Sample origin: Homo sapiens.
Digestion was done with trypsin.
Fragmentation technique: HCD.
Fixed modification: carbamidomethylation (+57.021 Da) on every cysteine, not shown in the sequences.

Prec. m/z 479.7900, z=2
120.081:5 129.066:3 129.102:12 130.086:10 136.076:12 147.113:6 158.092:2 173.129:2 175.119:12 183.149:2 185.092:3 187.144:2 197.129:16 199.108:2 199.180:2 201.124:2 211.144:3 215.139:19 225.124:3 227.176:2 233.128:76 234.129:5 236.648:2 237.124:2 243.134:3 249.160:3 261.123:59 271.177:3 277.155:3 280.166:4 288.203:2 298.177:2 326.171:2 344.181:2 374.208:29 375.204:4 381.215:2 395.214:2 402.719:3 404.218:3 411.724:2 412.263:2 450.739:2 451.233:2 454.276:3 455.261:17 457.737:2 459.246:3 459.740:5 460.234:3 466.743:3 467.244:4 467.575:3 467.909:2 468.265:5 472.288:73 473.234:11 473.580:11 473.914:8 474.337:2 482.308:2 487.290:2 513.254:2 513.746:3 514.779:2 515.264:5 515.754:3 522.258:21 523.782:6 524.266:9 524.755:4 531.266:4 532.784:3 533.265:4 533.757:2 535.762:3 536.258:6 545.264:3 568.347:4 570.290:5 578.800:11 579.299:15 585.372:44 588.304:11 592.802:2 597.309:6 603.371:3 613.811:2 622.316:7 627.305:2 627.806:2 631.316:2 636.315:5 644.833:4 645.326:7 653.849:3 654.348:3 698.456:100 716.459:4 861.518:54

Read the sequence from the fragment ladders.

The precursor at m/z 479.7900, charge 2+, has a neutral mass of 957.565 Da.

y ions, from the C-terminus, starting at water plus a proton (19.018):
y1 175.119: +156.101 = R
y2 288.203: +113.084 = L/I
y4 472.288: +184.085 = a gap that could be P + S
y5 585.372: +113.084 = L/I
y6 698.456: +113.084 = L/I
y7 861.518: +163.062 = Y
Remainder from the last y ion to MH+: 97.05 = P

b ladder, starting at 1.007 for a proton, read from the N-terminus:
b2 261.123: +260.116 = a gap that could be L/I + M(+15.99), or P + Y
b3 374.208: +113.085 = L/I
b4 487.290: +113.082 = L/I

Together the steps give PYLL[184.085 Da]LR, with each open stretch written as its mass. L stands for leucine or isoleucine, which have the same mass.

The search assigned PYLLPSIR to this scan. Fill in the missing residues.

The gap of 184.085 is PS, calculated 184.085.
Whole peptide: calculated 957.565 Da, measured 957.565.

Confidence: confident, 99%
Fragment ions:
136.08	immonium Y
158.09	y1-NH3
173.13	internal SI-CO
175.12	y1
183.15	internal LP-CO
185.09	internal PS
199.18	internal LL-CO
201.12	internal SI
211.14	internal LP
227.18	internal LL
233.13	a2
236.65	y4++
249.16	internal YL-CO
261.12	b2
271.18	y2-NH3
277.16	internal YL
280.17	internal LPS-H2O
288.20	y2
298.18	internal LPS
374.21	b3
454.28	y4-H2O
455.26	y4-NH3
472.29	y4
487.29	b4
568.35	y5-NH3
585.37	y5
698.46	y6
861.52	y7